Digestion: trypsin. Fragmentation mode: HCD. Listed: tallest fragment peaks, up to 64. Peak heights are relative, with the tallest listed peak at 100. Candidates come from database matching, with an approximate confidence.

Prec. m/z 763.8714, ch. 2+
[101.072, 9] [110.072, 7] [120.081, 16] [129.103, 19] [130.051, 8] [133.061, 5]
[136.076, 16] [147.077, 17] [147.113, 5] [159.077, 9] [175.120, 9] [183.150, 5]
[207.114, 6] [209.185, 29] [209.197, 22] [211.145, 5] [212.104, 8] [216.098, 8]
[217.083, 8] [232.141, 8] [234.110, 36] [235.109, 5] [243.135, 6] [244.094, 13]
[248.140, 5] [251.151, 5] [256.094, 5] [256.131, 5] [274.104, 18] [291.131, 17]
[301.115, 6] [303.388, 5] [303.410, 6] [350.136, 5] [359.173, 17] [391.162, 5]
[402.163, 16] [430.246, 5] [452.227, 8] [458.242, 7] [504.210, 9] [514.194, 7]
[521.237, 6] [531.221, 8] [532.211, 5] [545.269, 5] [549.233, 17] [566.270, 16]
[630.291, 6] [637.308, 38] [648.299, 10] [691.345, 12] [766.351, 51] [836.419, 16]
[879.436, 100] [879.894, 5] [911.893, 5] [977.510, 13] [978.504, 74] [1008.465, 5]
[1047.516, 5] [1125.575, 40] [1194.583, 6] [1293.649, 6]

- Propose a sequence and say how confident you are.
  #1 TGDQFVLEANGYGR (confidence 99%)

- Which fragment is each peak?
  879.436	y8
978.504	y9
766.351	y7
1125.575	y10
637.308	y6
274.104	b3
549.233	b5
136.076	imm. Y
120.081	imm. F
566.270	y5
402.163	b4
244.094	int. DQ
648.299	b6
159.077	b2
101.072	imm. Q
175.120	y1
531.221	b5-H2O
452.227	y4
232.141	y2
216.098	int. DQ-CO
301.115	int. GDQ
243.135	int. LE
521.237	a5
630.291	b6-H2O
532.211	b5-NH3
391.162	int. DQF
256.094	b3-H2O

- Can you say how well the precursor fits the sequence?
  The calculated m/z is 763.8653, so the error is +7.9 ppm.